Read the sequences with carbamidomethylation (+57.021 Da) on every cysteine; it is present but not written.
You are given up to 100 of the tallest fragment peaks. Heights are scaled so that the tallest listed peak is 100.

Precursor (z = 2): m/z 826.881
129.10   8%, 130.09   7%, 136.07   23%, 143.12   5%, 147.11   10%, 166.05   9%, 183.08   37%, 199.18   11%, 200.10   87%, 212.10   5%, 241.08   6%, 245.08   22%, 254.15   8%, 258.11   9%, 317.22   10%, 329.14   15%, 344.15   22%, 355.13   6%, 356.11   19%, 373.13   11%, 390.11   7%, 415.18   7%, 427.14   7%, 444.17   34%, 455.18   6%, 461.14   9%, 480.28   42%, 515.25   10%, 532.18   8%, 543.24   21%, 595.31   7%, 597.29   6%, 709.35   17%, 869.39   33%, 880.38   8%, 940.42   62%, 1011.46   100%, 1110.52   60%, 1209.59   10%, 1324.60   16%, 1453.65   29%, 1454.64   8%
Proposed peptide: AQEDVVAACNDYGIK
Certainty: 99%
Not ruled out: none
Elemental formula: C69H109N19O26S; Explained intensity: 88%; Bond coverage: 12 of 14; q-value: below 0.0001; Organism: Glycine max
Annotation: 1011.46: y(9), 200.10: b(2), 940.42: y(8), 1110.52: y(10), 480.28: y(4), 183.08: b(2)-NH3, 444.17: b(4), 869.39: y(7), 1453.65: y(13), 136.07: Imm-Y, 344.15: int(EDV), 245.08: int(ED), 543.24: b(5), 709.35: y(6), 1324.60: y(12), 329.14: b(3), 373.13: int(QED), 515.25: a(5), 1209.59: y(11), 317.22: y(3), 147.11: y(1), 461.14: int(ACND), 258.11: int(QE), 129.10: y(1)-H2O, 427.14: b(4)-NH3, 130.09: y(1)-NH3, 390.11: int(CND), 595.31: y(5), 355.13: int(QED-H2O)

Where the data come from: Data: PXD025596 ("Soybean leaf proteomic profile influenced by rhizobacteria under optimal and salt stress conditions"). This one is from Glycine max. Peptides were produced with trypsin as the protease. Tandem mass spectra were obtained on Q Exactive HF.